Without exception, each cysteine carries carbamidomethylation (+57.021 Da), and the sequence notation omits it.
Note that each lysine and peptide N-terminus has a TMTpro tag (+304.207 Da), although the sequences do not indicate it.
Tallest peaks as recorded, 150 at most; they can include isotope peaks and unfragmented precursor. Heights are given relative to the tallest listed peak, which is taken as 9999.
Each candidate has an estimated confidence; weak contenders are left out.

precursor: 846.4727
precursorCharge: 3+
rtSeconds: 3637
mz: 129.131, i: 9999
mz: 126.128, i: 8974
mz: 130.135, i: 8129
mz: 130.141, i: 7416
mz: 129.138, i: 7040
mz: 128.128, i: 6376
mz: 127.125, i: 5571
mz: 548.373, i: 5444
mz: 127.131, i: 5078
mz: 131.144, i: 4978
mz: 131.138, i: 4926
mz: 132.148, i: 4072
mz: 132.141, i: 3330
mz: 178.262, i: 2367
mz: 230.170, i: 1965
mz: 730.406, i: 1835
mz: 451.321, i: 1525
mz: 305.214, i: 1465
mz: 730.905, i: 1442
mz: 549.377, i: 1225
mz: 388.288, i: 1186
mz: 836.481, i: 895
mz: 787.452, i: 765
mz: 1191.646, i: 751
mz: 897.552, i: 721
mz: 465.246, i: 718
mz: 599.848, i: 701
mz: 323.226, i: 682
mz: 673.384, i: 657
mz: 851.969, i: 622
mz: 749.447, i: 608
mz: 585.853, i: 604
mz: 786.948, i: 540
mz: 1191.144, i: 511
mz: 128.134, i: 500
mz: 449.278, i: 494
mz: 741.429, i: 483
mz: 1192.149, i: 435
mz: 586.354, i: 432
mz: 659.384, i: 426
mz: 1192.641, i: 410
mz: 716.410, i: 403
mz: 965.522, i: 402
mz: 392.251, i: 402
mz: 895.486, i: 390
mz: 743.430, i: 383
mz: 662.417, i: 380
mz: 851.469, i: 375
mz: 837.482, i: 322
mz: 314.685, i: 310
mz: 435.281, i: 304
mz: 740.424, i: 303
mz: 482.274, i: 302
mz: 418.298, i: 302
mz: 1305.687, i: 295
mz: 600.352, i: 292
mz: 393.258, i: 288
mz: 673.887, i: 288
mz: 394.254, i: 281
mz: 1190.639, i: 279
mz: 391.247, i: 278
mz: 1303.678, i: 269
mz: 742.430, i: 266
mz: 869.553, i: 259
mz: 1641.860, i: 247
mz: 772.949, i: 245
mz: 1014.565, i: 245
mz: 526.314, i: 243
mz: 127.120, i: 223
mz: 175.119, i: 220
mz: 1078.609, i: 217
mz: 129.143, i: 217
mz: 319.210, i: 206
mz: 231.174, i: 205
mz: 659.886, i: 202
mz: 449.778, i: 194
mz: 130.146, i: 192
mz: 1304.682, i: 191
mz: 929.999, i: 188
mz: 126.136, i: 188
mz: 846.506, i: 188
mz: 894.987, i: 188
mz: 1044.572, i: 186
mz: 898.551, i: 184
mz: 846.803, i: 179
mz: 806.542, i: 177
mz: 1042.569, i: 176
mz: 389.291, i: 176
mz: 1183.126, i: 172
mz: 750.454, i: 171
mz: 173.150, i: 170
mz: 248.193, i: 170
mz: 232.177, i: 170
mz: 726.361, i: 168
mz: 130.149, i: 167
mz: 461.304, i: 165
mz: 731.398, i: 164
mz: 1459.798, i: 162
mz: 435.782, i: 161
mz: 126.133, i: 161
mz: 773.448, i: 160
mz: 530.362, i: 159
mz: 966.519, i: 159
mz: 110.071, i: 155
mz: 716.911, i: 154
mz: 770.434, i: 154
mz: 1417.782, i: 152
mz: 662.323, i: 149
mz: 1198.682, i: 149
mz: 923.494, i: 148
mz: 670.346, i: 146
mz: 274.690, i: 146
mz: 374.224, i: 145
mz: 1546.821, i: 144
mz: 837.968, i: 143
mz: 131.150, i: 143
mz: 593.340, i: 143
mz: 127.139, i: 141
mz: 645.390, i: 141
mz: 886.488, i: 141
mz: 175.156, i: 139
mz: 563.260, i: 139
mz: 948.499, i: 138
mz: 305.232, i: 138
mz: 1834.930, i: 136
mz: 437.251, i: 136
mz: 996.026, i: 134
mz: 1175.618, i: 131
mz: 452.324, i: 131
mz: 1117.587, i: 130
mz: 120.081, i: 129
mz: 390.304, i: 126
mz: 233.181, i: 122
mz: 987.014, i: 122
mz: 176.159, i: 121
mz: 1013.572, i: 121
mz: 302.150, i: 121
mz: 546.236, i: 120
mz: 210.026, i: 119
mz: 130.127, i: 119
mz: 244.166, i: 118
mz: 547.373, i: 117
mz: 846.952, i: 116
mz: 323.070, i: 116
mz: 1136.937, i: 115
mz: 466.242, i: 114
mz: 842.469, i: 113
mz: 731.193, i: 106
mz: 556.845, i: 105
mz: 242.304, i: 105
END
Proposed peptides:
1) CKPGFFNLESSNPK - 99%
Modified residues: only the fixed ones | Mass error: +1.3 ppm | Precursor neutral mass: 2536.396 Da | Order not fixed by the main ion series: P3-G4
Assignments: 120.081 (Imm-F); 126.128 (tag reporter); 126.133 (tag reporter); 126.136 (tag reporter); 127.120 (tag reporter); 127.125 (tag reporter); 127.131 (tag reporter); 127.139 (tag reporter); 128.128 (tag reporter); 128.134 (tag reporter); 129.131 (tag reporter); 129.138 (tag reporter); 129.143 (tag reporter); 130.135 (tag reporter); 130.141 (tag reporter); 130.146 (tag reporter); 131.138 (tag reporter); 131.144 (tag reporter); 131.150 (tag reporter); 132.141 (tag reporter); 132.148 (tag reporter); 274.690 (y2++); 302.150 (internal PGF); 305.214 (tag ion); 437.251 (a1+); 449.278 (b2++); 449.778 (b2++ isotope); 451.321 (y1+); 452.324 (y1+ isotope); 465.246 (b1+); 526.314 (b4++); 530.362 (y2-H2O+); 548.373 (y2+); 549.377 (y2+ isotope); 563.260 (internal PGFFN); 599.848 (b5++); 600.352 (b5++ isotope); 645.390 (y3-NH3+); 662.417 (y3+); 673.384 (b6++); 673.887 (b6++ isotope); 730.406 (b7++); 730.905 (b7++ isotope); 749.447 (y4+); 750.454 (y4+ isotope); 786.948 (b8++); 787.452 (b8++ isotope); 836.481 (y5+); 837.482 (y5+ isotope); 842.469 (b9-H2O++); 851.469 (b9++); 851.969 (b9++ isotope); 869.553 (a2+); 894.987 (b10++); 895.486 (b10++ isotope); 897.552 (b2+); 898.551 (b2+ isotope); 948.499 (y6-NH3+); 965.522 (y6+); 966.519 (y6+ isotope); 987.014 (b12-NH3++); 1078.609 (y7+); 1175.618 (y8-NH3+); 1198.682 (b5+); 1459.798 (b7+)

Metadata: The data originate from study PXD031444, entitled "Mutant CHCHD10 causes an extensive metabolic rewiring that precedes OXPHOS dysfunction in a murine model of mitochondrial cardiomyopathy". The biological material was derived from Mus musculus. Sample details: material: heart. The proteins were cleaved with trypsin. The fragmentation method was HCD, and the measurements were made on Orbitrap Fusion Lumos.